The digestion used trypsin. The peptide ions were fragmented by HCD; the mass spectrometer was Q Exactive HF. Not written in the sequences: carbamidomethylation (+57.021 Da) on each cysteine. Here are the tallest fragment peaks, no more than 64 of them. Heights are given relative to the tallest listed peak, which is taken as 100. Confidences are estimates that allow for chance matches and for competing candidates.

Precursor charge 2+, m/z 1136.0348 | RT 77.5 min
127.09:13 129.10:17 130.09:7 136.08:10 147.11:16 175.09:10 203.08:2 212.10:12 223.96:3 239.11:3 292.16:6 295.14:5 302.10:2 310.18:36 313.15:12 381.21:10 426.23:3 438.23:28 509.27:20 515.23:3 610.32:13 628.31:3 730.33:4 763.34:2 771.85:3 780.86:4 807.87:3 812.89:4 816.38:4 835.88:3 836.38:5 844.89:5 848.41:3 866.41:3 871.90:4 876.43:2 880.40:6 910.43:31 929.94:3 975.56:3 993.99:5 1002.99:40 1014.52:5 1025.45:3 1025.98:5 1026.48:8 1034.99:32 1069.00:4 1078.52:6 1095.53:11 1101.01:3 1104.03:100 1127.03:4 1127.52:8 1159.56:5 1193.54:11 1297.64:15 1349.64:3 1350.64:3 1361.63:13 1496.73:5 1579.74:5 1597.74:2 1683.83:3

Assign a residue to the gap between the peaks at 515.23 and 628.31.
The step is 113.08; leucine or isoleucine (L/I) has residue mass 113.08 and matches it.

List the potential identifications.
AMPNTLM[Oxidation]FRPADGNETAGAYK [firm]

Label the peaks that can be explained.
{"129.10": "y1-H2O", "130.09": "y1-NH3", "136.08": "Imm-Y", "147.11": "y1", "175.09": "a2", "203.08": "b2", "212.10": "internal-PN", "292.16": "y2-H2O", "295.14": "internal-PNT-H2O", "310.18": "y2", "313.15": "internal-PNT", "381.21": "y3", "426.23": "internal-PNTL", "438.23": "y4", "509.27": "y5", "515.23": "b5", "610.32": "y6", "628.31": "b6", "836.38": "y8-NH3", "910.43": "y9", "1002.99": "y19-CH4SO 2+", "1014.52": "b9-CH4SO", "1025.45": "y10", "1025.98": "y19-H2O 2+", "1026.48": "y19-NH3 2+", "1034.99": "y19 2+", "1078.52": "b9", "1104.03": "prec-CH4SO 2+", "1127.03": "prec-H2O 2+", "1127.52": "prec-NH3 2+", "1193.54": "y12", "1297.64": "b12-CH4SO", "1349.64": "y13", "1350.64": "y13 iso1", "1361.63": "b12", "1579.74": "y15-CH4SO", "1597.74": "b15-CH4SO"}

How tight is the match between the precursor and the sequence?
The m/z calculates to 1136.0303, so the error is +4.0 ppm.

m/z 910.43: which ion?
Identity of m/z 910.43: y9 - the last 9 residues (GNETAGAYK), charge 1+.

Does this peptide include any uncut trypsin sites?
No, none.

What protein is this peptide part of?
Transketolase-1, chloroplastic (TKL-1, Q8RWV0, Arabidopsis thaliana), residues 562 to 582 (not unique: other genes encoding it, 1).